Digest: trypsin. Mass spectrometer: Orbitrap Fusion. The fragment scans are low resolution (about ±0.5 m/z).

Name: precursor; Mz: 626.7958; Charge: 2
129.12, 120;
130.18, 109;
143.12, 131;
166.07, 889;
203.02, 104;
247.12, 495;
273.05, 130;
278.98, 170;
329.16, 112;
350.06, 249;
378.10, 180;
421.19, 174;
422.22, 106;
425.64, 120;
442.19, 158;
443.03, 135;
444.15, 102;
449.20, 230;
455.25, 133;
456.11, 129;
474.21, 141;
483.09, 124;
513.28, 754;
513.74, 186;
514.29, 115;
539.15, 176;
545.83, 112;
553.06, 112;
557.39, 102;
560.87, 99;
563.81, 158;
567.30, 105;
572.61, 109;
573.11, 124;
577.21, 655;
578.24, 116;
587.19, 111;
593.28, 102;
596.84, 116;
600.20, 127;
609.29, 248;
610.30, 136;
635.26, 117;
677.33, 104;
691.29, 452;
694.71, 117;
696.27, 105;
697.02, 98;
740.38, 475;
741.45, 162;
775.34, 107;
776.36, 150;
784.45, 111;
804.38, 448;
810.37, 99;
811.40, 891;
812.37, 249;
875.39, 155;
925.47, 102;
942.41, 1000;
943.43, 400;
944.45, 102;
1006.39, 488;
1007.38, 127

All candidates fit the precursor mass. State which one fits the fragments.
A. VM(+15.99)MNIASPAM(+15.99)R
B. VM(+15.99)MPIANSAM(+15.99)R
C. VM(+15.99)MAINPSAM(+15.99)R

C; VM(+15.99)MAINPSAM(+15.99)R. Count the b and y ions that match: 5 for A, 5 for B and 8 for C.

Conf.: 99%
Peak annotations: y5 at 577.21 | y6 at 691.29 | y7 at 804.38 | y8 at 875.39 | y9 at 1006.39 | b2 at 247.12 | b3 at 378.10 | b4 at 449.20 | a3 at 350.06 | a4 at 421.19 | y5+i at 578.24 | y9+i at 1007.38